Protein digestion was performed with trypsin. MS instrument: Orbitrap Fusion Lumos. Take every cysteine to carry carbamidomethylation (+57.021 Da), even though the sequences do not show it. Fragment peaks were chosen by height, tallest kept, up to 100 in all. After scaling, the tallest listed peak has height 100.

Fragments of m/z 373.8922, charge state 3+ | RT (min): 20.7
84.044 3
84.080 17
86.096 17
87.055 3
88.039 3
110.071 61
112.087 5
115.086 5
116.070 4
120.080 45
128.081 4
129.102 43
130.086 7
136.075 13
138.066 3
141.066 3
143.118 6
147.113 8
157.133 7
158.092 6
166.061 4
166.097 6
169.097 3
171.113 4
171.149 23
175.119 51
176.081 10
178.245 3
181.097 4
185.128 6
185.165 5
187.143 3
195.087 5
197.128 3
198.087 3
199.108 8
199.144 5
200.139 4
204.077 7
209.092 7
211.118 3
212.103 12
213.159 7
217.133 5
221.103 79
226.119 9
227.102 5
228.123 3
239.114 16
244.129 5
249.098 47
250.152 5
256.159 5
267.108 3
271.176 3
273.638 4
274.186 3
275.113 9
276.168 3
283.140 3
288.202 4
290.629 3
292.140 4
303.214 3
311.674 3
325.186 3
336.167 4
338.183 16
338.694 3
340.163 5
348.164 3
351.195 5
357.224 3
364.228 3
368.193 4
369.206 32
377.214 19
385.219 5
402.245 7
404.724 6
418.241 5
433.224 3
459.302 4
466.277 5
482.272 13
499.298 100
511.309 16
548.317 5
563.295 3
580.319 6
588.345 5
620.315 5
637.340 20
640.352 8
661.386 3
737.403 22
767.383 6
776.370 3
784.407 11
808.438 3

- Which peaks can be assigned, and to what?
  84.044: Imm-E-H2O | 84.080: Imm-K-NH3 | 86.096: Imm-L/I | 110.071: Imm-H | 112.087: Imm-R-NH3 | 158.092: y_1-NH3 | 171.149: a_2 | 175.119: y_1 | 199.144: b_2 | 256.159: y_4++ | 303.214: y_2 | 311.674: y_5-H2O++ | 357.224: y_3-NH3 | 369.206: y_6++ | 404.724: y_7++ | 511.309: y_4 | 563.295: internal PEHAK | 640.352: y_5 | 737.403: y_6 | 808.438: y_7

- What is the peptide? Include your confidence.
  VVLAPEHAKR - confident

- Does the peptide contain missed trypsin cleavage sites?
  Cleavage was missed after K9, for a total of 1.

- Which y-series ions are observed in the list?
  y1, y2, y4, y5, y6 and y7.

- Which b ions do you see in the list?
  b2.